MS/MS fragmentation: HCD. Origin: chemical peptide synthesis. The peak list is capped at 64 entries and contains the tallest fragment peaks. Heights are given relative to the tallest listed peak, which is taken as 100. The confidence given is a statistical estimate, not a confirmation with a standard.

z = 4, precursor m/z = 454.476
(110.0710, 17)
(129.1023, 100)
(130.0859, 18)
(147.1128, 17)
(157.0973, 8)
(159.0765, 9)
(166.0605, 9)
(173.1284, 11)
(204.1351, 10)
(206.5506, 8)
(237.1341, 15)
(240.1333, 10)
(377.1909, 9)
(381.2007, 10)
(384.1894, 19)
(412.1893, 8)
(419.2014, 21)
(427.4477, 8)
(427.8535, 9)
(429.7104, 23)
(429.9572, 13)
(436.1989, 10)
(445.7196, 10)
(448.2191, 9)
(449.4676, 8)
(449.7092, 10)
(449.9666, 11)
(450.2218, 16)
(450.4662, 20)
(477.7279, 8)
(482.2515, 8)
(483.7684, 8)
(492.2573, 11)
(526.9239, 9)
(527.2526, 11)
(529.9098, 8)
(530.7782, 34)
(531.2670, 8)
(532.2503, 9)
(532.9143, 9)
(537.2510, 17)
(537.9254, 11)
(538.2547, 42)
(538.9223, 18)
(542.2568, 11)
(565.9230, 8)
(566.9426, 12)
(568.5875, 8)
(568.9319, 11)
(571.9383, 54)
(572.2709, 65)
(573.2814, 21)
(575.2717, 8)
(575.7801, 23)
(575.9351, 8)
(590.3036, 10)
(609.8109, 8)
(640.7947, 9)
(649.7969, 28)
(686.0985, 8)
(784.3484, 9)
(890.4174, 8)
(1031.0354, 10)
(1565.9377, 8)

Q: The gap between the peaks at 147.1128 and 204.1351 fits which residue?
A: Here the gap is 57.0223, a match for glycine (G) with its residue mass of 57.0215.

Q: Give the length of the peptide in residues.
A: Peptide length = 15 residues.

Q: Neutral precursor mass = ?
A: The value is 1813.875 Da, the product of (m/z − 1.00728) and 4.

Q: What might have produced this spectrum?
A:
1. VHNGEKPYEHKEYGK | 0.99

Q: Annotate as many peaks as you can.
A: {"110.07": "immonium H", "129.10": "y1-18", "130.09": "y1-17", "147.11": "y1", "204.14": "y2", "237.13": "b2", "381.20": "y6^2", "384.19": "y9^3", "429.71": "y14^4", "429.96": "y14^4 13C", "445.72": "y7^2", "449.97": "prec-18^4", "450.22": "prec-17^4", "526.92": "y13^3", "527.25": "y8^2", "537.93": "b13^3", "575.78": "y9^2"}